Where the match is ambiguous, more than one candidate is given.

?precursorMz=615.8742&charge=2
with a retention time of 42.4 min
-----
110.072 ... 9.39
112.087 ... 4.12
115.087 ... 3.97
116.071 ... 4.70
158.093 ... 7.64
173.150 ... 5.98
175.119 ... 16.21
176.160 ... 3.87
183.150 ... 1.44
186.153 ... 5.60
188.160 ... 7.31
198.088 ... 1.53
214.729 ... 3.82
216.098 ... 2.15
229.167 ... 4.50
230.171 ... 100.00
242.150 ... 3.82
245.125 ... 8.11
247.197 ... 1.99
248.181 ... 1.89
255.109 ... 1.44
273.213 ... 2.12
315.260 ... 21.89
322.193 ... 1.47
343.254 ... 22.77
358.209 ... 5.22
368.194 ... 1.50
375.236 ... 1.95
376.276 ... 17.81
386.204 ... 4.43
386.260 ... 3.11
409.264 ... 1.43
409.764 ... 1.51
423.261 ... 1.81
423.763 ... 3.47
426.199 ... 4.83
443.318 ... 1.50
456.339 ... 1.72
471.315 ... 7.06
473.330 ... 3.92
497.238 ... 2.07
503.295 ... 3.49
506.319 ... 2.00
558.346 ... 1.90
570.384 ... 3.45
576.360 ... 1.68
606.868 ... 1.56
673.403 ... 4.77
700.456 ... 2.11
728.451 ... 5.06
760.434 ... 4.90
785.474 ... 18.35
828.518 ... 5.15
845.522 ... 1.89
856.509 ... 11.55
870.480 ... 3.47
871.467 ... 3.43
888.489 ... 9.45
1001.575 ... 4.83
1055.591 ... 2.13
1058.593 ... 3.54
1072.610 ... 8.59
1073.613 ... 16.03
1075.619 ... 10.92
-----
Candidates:
#1 [+229.1629]-IQSGLGALSR (secure)
Chemical formula: C50[13C]4H96N15[15N]O16; Calculated mass: 1229.7295 Da; Error: +3.5 ppm; Explained intensity: 63%; Cleavages seen: 7 of 9; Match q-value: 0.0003; Source protein: Caveolae-associated protein 3 (Cavin3, Q91VJ2); Residues: 60-69; Organism: Mus musculus
Assigned peaks:
-----
110.072 ... 9.39 <?>
112.087 ... 4.12 <immonium R-NH3>
115.087 ... 3.97 <?>
116.071 ... 4.70 <?>
158.093 ... 7.64 <y1-NH3>
173.150 ... 5.98 <?>
175.119 ... 16.21 <y1>
176.160 ... 3.87 <?>
183.150 ... 1.44 <?>
186.153 ... 5.60 <?>
188.160 ... 7.31 <?>
198.088 ... 1.53 <?>
214.729 ... 3.82 <?>
216.098 ... 2.15 <?>
229.167 ... 4.50 <?>
230.171 ... 100.00 <cleaved tag>
242.150 ... 3.82 <int. LGA>
245.125 ... 8.11 <y2-NH3>
247.197 ... 1.99 <?>
248.181 ... 1.89 <?>
255.109 ... 1.44 <?>
273.213 ... 2.12 <?>
315.260 ... 21.89 <a1>
322.193 ... 1.47 <?>
343.254 ... 22.77 <b1>
358.209 ... 5.22 <y3-NH3>
368.194 ... 1.50 <?>
375.236 ... 1.95 <y3>
376.276 ... 17.81 <?>
386.204 ... 4.43 <int. QSGL>
386.260 ... 3.11 <?>
409.264 ... 1.43 <?>
409.764 ... 1.51 <?>
423.261 ... 1.81 <?>
423.763 ... 3.47 <?>
426.199 ... 4.83 <?>
443.318 ... 1.50 <a2>
456.339 ... 1.72 <?>
471.315 ... 7.06 <b2>
473.330 ... 3.92 <?>
497.238 ... 2.07 <?>
503.295 ... 3.49 <y5>
506.319 ... 2.00 <?>
558.346 ... 1.90 <b3>
570.384 ... 3.45 <?>
576.360 ... 1.68 <?>
606.868 ... 1.56 <precursor-H2O²⁺>
673.403 ... 4.77 <y7>
700.456 ... 2.11 <a5>
728.451 ... 5.06 <b5>
760.434 ... 4.90 <y8>
785.474 ... 18.35 <b6>
828.518 ... 5.15 <a7>
845.522 ... 1.89 <?>
856.509 ... 11.55 <b7>
870.480 ... 3.47 <y9-H2O>
871.467 ... 3.43 <y9-NH3>
888.489 ... 9.45 <y9>
1001.575 ... 4.83 <?>
1055.591 ... 2.13 <?>
1058.593 ... 3.54 <?>
1072.610 ... 8.59 <?>
1073.613 ... 16.03 <?>
1075.619 ... 10.92 <?>
-----

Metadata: The sample was sourced from Mus musculus. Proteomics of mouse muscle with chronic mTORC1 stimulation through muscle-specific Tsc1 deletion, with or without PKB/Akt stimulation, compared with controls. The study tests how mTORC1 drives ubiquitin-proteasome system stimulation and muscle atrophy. Experimental condition: material: skeletal muscle. Cleaved with trypsin. Mass spectrometer used: Q Exactive HF.